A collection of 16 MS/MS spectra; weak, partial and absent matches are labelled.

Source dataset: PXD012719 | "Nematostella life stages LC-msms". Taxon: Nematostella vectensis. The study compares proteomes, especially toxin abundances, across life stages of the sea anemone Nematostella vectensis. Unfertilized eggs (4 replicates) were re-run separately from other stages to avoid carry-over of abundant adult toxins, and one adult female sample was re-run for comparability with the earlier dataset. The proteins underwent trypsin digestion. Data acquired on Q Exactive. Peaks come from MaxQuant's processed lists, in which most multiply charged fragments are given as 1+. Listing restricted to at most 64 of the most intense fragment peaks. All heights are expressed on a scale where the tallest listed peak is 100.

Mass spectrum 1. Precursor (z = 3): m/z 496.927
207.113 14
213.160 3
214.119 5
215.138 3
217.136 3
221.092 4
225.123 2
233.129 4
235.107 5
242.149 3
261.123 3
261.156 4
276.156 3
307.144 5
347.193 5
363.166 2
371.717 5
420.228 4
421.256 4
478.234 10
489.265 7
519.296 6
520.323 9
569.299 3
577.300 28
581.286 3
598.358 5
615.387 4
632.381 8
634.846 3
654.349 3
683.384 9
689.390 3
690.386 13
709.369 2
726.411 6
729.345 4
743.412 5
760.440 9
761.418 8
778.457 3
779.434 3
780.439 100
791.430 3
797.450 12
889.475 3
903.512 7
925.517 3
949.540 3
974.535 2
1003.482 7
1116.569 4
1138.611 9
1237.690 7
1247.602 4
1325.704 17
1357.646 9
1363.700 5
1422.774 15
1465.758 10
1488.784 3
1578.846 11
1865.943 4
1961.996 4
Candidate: YGIN[Deamidated]HITSLVENK (favoured)
Peak annotations: 221.092: b(2), 261.156: y(2), 489.265: y(4), 569.299: y(10)-H2O²⁺, 634.846: y(11)²⁺, 654.349: y(12)-H2O²⁺, 903.512: y(8), 1325.704: y(12)

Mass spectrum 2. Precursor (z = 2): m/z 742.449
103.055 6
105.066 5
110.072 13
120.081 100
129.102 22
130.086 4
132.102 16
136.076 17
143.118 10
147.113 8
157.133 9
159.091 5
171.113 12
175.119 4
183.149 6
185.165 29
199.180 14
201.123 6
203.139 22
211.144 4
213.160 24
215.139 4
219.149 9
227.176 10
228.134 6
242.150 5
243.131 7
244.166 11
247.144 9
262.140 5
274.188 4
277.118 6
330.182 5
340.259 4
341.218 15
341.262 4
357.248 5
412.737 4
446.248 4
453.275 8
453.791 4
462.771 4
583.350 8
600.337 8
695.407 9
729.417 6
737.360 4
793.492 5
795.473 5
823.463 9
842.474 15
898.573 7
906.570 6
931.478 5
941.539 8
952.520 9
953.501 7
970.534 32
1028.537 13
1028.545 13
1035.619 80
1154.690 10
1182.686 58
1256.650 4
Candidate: VLQGGKPILEFVAI (secure)
PTMs: none; Bond coverage: 9 of 13
Peak annotations: 120.081: immonium F, 132.102: y(1), 143.118: internal VA-CO, 171.113: internal VA, 183.149: internal PI-CO, 185.165: a(2), 199.180: internal IL-CO, 203.139: y(2), 211.144: internal PI, 213.160: b(2), 219.149: internal FV-CO, 227.176: internal IL, 242.150: internal LQ, 247.144: internal FV, 277.118: internal EF, 341.218: b(3), 453.791: b(9)²⁺, 583.350: b(6), 600.337: internal PILEF, 793.492: b(8), 906.570: b(9), 1035.619: b(10), 1154.690: a(11), 1182.686: b(11)

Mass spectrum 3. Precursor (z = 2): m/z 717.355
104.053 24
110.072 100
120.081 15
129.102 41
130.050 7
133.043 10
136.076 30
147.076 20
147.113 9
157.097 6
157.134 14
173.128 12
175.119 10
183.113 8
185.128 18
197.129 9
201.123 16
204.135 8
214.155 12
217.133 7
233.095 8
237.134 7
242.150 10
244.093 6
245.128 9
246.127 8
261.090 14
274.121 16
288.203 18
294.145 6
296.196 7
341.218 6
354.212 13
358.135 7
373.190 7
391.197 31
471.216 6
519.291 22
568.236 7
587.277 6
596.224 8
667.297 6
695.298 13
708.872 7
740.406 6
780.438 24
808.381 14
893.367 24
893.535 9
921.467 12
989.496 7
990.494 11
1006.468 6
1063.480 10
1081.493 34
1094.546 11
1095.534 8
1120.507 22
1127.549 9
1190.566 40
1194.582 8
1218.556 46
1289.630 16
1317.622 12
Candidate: LAMENNEIKPFQ (favoured)
Peak annotations: 104.053: immonium M, 120.081: immonium F, 130.050: y(1)-NH3, 147.076: y(1), 157.134: a(2), 185.128: b(2), 294.145: y(2), 373.190: y(3)-H2O, 391.197: y(3), 519.291: y(4), 989.496: y(8)

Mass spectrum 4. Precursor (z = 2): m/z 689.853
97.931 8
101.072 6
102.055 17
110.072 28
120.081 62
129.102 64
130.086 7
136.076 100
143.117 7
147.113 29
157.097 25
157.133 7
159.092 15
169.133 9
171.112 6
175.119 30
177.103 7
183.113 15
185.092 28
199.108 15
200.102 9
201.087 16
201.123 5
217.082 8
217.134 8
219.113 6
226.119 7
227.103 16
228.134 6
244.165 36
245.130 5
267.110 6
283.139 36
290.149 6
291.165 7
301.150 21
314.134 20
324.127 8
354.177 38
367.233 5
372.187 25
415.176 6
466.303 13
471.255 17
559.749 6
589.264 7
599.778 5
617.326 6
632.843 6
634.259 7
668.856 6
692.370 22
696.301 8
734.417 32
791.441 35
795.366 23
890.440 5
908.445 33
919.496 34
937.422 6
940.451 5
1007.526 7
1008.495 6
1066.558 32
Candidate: [Carbamyl]-GVTAVIVNSTC[Carbamidomethyl]SK (probable)
PTMs: carbamylation on the N-terminus and carbamidomethylation on C11; Bond coverage: 7 of 12
Peak annotations: 129.102: y(1)-H2O, 130.086: y(1)-NH3, 147.113: y(1), 200.102: b(2), 283.139: b(3)-H2O, 301.150: b(3), 354.177: b(4)-H2O, 372.187: b(4), 471.255: b(5), 696.301: y(6), 795.366: y(7), 890.440: y(8)-H2O, 908.445: y(8), 1007.526: y(9)

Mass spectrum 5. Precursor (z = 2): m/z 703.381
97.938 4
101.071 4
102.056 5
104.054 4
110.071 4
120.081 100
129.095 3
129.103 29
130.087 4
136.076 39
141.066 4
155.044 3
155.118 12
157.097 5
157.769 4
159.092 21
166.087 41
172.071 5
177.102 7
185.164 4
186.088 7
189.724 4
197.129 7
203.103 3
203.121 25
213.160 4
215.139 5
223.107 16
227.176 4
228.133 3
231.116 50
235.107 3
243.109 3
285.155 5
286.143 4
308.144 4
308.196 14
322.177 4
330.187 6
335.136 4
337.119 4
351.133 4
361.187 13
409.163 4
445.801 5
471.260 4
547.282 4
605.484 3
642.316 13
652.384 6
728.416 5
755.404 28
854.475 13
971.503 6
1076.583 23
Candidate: VMVPPLYGNIVGF (secure)
PTMs: none; Bond coverage: 6 of 12
Peak annotations: 104.054: immonium M, 120.081: immonium F, 129.103: internal VG-CO, 136.076: immonium Y, 157.097: internal VG, 166.087: y(1), 172.071: internal GN, 185.164: internal IV-CO, 197.129: internal VP, 203.121: a(2), 213.160: internal IV, 223.107: y(2), 228.133: internal NI, 231.116: b(2), 285.155: internal GNI, 308.196: internal PPL, 322.177: y(3), 330.187: b(3), 335.136: internal YGN, 471.260: internal PPLY, 971.503: b(9), 1076.583: y(10)

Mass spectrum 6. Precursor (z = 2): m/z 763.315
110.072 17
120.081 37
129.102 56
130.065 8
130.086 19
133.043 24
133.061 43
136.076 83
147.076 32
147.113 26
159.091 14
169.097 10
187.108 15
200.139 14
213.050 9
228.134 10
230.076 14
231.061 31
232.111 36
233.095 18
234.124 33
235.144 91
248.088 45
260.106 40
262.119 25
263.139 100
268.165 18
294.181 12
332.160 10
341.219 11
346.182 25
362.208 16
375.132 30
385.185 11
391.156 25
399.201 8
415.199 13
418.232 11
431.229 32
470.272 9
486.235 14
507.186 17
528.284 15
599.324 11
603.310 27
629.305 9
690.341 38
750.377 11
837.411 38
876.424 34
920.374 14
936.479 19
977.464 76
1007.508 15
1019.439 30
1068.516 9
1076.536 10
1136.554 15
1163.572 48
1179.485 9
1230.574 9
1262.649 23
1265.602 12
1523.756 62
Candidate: AKNWEC[Carbamidomethyl]MVC[Carbamidomethyl]VDN (probable)
PTMs: carbamidomethylation on C6 and carbamidomethylation on C9; Bond coverage: 6 of 11
Peak annotations: 133.043: immonium C(cam), 133.061: y(1), 159.091: immonium W, 200.139: b(2), 230.076: y(2)-H2O, 231.061: y(2)-NH3, 248.088: y(2), 507.186: y(4), 629.305: b(5), 920.374: b(7), 1019.439: b(8)

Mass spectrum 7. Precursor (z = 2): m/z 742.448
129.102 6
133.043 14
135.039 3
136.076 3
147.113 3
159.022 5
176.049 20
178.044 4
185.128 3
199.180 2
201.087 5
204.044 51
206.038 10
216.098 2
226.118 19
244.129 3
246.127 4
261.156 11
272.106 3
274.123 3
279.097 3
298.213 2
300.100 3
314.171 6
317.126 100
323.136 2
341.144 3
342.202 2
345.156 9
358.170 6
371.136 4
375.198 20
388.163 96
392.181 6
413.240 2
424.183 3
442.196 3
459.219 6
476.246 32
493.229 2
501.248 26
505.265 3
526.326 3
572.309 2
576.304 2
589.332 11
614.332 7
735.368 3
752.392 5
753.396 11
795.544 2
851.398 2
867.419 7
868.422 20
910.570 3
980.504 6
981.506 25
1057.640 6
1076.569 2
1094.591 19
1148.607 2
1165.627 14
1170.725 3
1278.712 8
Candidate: AEIIFDALRPLLL (uncertain)
Peak annotations: 201.087: b(2), 314.171: b(3), 795.544: y(7), 910.570: y(8), 1057.640: y(9), 1170.725: y(10)

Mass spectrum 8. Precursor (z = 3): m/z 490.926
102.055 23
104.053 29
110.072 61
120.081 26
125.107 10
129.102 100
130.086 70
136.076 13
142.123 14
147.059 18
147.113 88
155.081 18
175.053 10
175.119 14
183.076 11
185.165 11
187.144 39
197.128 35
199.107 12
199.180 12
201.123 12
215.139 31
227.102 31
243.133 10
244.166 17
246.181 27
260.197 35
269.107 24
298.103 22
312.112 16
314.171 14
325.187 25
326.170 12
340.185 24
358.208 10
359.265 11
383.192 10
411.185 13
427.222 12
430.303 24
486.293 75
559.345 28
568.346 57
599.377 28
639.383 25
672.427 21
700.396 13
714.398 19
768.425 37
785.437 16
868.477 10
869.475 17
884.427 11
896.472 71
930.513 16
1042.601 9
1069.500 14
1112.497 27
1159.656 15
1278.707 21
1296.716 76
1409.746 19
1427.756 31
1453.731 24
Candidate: [Carbamyl]-MHTKEELEALVK (probable)
PTMs: carbamylation on the N-terminus; Bond coverage: 9 of 11
Peak annotations: 102.055: immonium E, 104.053: immonium M, 110.072: immonium H, 129.102: y(1)-H2O, 130.086: y(1)-NH3, 147.059: a(1), 147.113: y(1), 175.053: b(1), 246.181: y(2), 312.112: b(2), 314.171: internal LEA, 359.265: y(3), 430.303: y(4), 559.345: y(5), 672.427: y(6), 930.513: y(8), 1112.497: b(9), 1159.656: y(10), 1278.707: y(11)-H2O, 1296.716: y(11)

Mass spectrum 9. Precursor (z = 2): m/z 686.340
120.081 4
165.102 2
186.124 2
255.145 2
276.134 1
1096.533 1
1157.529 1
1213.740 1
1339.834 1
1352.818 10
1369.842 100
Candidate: FQSASGC[Carbamidomethyl]FNLLK (uncertain)
Peak annotations: 120.081: immonium F, 276.134: b(2), 1096.533: y(10)

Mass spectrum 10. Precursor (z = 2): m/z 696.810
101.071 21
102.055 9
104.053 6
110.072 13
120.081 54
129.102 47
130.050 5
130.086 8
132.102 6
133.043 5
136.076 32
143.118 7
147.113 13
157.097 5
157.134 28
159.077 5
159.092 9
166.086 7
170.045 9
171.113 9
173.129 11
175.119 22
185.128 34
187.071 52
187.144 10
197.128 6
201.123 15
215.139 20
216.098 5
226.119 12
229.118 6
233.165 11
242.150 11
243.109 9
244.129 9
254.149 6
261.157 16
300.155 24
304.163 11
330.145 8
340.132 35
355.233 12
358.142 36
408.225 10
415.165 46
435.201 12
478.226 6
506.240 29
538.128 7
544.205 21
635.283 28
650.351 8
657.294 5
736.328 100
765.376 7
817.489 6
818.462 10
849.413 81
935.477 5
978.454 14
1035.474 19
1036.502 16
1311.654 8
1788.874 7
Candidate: C[Pyro-carbamidomethyl]TLGEITEAMER (favoured)
Peak annotations: 102.055: immonium E, 104.053: immonium M, 143.118: internal LG-CO, 159.077: internal GE-CO, 171.113: internal LG, 175.119: y(1), 187.071: internal GE, 187.144: internal TL-CO, 197.128: internal TL-H2O, 215.139: internal TL, 300.155: internal LGE, 304.163: y(2), 330.145: a(3), 340.132: b(3)-H2O, 358.142: b(3), 415.165: b(4), 435.201: y(3), 506.240: y(4), 544.205: b(5), 635.283: y(5), 657.294: b(6), 736.328: y(6), 849.413: y(7), 978.454: y(8), 1035.474: y(9)

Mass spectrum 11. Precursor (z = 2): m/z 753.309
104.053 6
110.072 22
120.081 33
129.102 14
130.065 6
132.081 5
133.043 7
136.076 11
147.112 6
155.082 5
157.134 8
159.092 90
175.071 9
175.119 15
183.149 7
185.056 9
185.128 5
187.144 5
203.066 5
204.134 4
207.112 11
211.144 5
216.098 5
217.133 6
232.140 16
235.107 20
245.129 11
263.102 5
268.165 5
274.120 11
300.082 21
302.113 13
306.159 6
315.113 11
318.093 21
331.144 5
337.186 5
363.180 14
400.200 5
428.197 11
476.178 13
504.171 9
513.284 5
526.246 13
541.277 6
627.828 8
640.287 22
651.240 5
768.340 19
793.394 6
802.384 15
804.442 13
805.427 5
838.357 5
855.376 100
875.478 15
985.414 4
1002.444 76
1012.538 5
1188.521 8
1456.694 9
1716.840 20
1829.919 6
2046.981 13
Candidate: DSDWFSQNYMGR (secure)
PTMs: none; Bond coverage: 10 of 11
Peak annotations: 104.053: immonium M, 120.081: immonium F, 136.076: immonium Y, 159.092: immonium W, 175.071: a(2), 175.119: y(1), 185.056: b(2)-H2O, 203.066: b(2), 207.112: internal FS-CO, 216.098: internal SQ, 232.140: y(2), 235.107: internal FS, 274.120: internal DW-CO, 300.082: b(3)-H2O, 302.113: internal DW, 318.093: b(3), 363.180: y(3), 476.178: a(4), 504.171: b(4), 526.246: y(4), 640.287: y(5), 651.240: b(5), 768.340: y(6), 838.357: y(7)-NH3, 855.376: y(7), 985.414: y(8)-NH3, 1002.444: y(8), 1188.521: y(9)

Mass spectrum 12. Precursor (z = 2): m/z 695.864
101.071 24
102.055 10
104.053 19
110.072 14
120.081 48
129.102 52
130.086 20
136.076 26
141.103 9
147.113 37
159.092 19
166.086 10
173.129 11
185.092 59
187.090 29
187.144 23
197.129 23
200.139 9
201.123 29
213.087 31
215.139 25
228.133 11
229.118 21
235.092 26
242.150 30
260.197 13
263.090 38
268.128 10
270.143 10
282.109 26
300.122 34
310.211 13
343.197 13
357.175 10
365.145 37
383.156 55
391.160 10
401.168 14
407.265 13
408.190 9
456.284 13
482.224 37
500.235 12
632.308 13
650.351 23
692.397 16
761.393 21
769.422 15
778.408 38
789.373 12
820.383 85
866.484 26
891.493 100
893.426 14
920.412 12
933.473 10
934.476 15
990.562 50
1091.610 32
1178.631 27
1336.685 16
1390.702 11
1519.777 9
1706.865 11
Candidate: DPSTVIQNEFIK (secure)
PTMs: none; Bond coverage: 9 of 11
Peak annotations: 101.071: immonium Q, 102.055: immonium E, 120.081: immonium F, 129.102: y(1)-H2O, 130.086: y(1)-NH3, 147.113: y(1), 173.129: internal TV-CO, 185.092: a(2), 201.123: internal TV, 213.087: b(2), 242.150: internal IQ, 260.197: y(2), 282.109: b(3)-H2O, 300.122: b(3), 383.156: b(4)-H2O, 391.160: internal NEF, 401.168: b(4), 407.265: y(3), 482.224: b(5)-H2O, 500.235: b(5), 650.351: y(5), 778.408: y(6), 891.493: y(7), 990.562: y(8), 1091.610: y(9), 1178.631: y(10)

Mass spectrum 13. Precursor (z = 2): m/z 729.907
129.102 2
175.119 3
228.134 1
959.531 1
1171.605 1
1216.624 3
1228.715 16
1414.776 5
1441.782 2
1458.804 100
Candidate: TELRVESVWALR (probable)
PTMs: none; Bond coverage: 4 of 11
Peak annotations: 175.119: y(1), 959.531: y(8), 1171.605: b(10), 1228.715: y(10), 1458.804: parent

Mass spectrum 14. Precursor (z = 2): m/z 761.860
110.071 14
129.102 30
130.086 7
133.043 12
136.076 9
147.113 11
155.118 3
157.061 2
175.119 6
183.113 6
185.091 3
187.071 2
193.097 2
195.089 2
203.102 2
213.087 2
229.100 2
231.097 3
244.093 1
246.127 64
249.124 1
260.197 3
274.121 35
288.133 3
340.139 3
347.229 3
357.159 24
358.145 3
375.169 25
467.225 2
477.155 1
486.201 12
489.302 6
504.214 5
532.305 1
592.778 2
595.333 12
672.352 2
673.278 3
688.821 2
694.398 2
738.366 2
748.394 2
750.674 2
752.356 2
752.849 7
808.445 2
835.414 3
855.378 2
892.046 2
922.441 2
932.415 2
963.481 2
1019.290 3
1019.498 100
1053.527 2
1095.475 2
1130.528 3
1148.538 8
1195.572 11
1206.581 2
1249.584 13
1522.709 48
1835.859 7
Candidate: C[Carbamidomethyl]LTEPSSGSDAASIK (probable)
PTMs: carbamidomethylation on C1; Bond coverage: 9 of 14
Peak annotations: 129.102: y(1)-H2O, 130.086: y(1)-NH3, 133.043: a(1), 147.113: y(1), 185.091: internal PS, 187.071: internal DA, 203.102: internal TE-CO, 213.087: internal TE-H2O, 231.097: internal TE, 246.127: a(2), 260.197: y(2), 274.121: b(2), 347.229: y(3), 357.159: b(3)-H2O, 375.169: b(3), 486.201: b(4)-H2O, 489.302: y(5), 504.214: b(4), 752.849: parent-H2O²⁺, 835.414: y(9), 922.441: y(10), 1019.498: y(11), 1130.528: y(12)-H2O, 1148.538: y(12), 1249.584: y(13), 1522.709: parent

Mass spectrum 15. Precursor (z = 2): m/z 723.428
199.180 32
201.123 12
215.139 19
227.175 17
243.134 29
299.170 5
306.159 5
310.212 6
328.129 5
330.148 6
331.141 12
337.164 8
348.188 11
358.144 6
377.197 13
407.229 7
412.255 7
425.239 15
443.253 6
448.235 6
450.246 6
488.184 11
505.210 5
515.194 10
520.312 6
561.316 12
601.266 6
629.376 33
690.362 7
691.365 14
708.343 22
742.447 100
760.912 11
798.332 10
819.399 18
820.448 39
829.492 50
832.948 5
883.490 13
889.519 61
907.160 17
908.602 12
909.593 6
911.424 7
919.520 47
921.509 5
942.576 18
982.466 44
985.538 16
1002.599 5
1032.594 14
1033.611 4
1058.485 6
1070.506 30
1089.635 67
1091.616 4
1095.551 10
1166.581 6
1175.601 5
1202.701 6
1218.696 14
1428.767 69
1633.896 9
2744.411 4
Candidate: ELISLFPALINSK isolated at M+1 (probable)
PTMs: none; Bond coverage: 6 of 12
Peak annotations: 215.139: a(2), 243.134: b(2), 348.188: y(3), 412.255: internal ALIN, 425.239: b(4)-H2O, 443.253: b(4), 742.447: y(7), 889.519: y(8), 1002.599: y(9), 1089.635: y(10), 1202.701: y(11)

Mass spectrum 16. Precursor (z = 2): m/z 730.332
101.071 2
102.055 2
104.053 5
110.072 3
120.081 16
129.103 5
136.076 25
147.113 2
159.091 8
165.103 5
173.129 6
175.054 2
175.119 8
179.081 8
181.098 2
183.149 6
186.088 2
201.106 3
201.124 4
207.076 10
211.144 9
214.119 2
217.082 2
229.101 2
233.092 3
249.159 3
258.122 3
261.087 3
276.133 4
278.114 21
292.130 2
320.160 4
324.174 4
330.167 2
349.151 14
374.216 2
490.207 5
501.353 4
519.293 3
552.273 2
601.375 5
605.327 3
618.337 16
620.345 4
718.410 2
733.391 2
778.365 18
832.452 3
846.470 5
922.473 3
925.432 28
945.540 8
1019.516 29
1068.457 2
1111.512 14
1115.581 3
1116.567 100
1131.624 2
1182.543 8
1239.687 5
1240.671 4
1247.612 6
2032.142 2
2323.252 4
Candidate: YNAWFC[Carbamidomethyl]PFAQR (secure)
PTMs: carbamidomethylation on C6; Bond coverage: 7 of 10
Peak annotations: 101.071: immonium Q, 120.081: immonium F, 136.076: immonium Y, 159.091: immonium W, 175.119: y(1), 261.087: b(2)-NH3, 278.114: b(2), 349.151: b(3), 374.216: y(3), 618.337: y(5), 778.365: y(6), 925.432: y(7), 1111.512: y(8), 1182.543: y(9)